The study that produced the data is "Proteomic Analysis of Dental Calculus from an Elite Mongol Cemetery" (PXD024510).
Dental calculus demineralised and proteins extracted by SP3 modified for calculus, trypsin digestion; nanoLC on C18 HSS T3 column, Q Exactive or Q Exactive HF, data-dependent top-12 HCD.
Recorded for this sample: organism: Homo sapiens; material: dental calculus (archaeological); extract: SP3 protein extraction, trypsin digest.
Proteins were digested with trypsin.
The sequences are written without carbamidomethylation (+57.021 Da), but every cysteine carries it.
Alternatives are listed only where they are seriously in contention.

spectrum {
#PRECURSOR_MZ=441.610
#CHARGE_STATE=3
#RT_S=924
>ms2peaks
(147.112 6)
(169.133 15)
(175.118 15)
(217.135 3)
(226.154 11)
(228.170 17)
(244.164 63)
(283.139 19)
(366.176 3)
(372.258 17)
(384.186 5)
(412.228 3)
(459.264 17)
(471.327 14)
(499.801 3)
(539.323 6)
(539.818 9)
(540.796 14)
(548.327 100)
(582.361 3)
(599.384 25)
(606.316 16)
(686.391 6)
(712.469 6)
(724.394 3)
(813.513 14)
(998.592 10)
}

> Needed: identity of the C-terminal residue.
Lysine, written K.

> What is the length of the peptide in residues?
It has 12 residues.

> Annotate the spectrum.
147.112 y1; 226.154 y2-H2O; 228.170 b2; 244.164 y2; 283.139 int PGQ; 372.258 y3; 384.186 int PGQT; 471.327 y4; 499.801 y9^2; 539.323 y10-H2O^2; 539.818 y10-NH3^2; 548.327 y10^2; 582.361 y5-NH3; 599.384 y5; 712.469 y6; 813.513 y7; 998.592 y9

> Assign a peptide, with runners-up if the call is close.
VKPGQTLQVKPK (prob. 99%)